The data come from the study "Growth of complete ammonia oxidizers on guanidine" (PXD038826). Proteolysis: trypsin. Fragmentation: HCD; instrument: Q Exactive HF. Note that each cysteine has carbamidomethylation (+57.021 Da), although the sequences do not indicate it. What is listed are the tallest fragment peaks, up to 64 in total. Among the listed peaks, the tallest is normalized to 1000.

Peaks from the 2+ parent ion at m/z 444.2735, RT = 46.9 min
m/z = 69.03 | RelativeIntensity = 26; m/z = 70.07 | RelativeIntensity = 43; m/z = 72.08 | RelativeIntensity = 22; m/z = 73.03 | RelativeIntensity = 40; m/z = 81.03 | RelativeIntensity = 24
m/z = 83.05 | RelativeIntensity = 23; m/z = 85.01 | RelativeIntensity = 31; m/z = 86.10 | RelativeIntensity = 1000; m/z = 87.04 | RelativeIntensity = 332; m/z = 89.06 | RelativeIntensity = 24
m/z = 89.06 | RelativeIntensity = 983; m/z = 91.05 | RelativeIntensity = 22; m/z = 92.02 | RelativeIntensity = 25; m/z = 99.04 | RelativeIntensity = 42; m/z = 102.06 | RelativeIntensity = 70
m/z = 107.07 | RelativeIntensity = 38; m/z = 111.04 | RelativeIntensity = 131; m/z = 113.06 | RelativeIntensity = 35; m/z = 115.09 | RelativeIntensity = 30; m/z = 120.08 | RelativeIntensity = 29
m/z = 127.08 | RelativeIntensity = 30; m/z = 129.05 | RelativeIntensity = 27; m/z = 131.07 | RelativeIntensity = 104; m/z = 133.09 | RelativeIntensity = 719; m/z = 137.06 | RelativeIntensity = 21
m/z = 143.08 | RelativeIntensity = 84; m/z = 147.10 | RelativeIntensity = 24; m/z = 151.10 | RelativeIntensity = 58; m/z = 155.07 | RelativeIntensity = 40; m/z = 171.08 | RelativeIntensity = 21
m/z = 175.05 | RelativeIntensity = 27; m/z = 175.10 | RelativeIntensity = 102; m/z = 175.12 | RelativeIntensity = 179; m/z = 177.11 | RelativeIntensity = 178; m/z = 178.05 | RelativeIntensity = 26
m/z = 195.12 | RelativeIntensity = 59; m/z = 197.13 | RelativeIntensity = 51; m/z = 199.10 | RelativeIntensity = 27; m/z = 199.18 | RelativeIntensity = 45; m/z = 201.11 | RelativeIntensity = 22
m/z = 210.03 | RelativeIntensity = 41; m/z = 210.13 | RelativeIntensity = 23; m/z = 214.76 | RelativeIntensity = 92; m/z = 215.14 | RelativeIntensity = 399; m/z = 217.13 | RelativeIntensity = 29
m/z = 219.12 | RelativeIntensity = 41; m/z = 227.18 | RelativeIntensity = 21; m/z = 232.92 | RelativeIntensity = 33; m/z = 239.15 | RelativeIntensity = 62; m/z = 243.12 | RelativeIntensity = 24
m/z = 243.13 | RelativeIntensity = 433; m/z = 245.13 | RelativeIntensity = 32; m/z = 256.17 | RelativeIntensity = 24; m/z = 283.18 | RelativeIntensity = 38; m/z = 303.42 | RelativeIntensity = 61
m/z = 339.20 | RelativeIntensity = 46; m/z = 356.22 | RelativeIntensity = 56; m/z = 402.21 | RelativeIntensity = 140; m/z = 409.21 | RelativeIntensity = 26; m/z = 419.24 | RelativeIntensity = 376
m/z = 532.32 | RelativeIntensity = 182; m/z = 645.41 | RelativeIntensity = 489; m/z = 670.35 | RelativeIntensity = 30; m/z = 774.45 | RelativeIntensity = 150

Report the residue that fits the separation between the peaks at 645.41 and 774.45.
The distance between the peaks is 129.04, which fits the residue mass of glutamate (E), 129.04.

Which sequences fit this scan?
* LELLPFR (prob. 98%)

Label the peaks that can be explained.
y1: 175.12
y3: 419.24
y4: 532.32
y5: 645.41
y6: 774.45
b2: 243.13
b3: 356.22
y3-NH3: 402.21
a2: 215.14
int. LL-CO: 199.18
int. PF-CO: 217.13
int. LL: 227.18
int. PF: 245.13
imm. P: 70.07
imm. L/I: 86.10
imm. E: 102.06
imm. F: 120.08

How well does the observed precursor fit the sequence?
The deviation from the calculated m/z of 444.2711 is +5.4 ppm.